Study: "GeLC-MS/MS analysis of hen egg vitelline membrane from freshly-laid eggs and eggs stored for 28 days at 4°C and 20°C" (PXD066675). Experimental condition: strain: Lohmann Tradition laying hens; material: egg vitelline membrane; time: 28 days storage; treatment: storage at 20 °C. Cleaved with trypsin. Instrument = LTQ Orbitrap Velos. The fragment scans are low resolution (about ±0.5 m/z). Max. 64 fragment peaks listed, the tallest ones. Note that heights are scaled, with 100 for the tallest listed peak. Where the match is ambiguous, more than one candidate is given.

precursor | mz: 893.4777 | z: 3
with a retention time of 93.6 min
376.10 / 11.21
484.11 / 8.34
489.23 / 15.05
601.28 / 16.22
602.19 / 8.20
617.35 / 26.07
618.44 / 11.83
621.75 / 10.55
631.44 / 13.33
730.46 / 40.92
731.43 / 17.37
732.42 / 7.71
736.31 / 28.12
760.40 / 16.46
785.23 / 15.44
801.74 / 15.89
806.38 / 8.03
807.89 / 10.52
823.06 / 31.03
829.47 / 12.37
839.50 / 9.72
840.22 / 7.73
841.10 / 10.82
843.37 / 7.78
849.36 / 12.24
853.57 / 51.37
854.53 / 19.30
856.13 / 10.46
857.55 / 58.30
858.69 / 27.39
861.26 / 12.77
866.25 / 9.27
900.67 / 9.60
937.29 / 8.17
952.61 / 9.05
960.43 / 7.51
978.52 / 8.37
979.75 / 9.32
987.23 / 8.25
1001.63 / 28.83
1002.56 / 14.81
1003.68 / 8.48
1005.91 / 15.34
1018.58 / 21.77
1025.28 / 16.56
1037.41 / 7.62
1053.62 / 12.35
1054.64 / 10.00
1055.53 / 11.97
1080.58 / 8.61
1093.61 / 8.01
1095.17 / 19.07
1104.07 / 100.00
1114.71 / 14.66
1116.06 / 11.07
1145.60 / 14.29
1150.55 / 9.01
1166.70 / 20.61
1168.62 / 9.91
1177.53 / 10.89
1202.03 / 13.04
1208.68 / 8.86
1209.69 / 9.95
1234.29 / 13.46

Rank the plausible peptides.
1. IVLM[+15.9949]PVHTDADIDKIQLEIQAGSR (confidence 0.99)

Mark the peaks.
y6 = 631.44 | y7 = 760.40 | y9 = 1001.63 | y10 = 1114.71 | y17^2+ = 937.29 | y18^2+ = 1005.91 | y20^2+ = 1104.07 | y21^2+ = 1177.53 | y22^3+ = 823.06 | b7 = 806.38 | b10 = 1093.61 | b11 = 1208.68 | b15^2+ = 839.50 | b17^2+ = 960.43 | y13^2+ or y20^3+ = 736.31 | y9 M+1 = 1002.56

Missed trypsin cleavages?
1 altogether: after K14.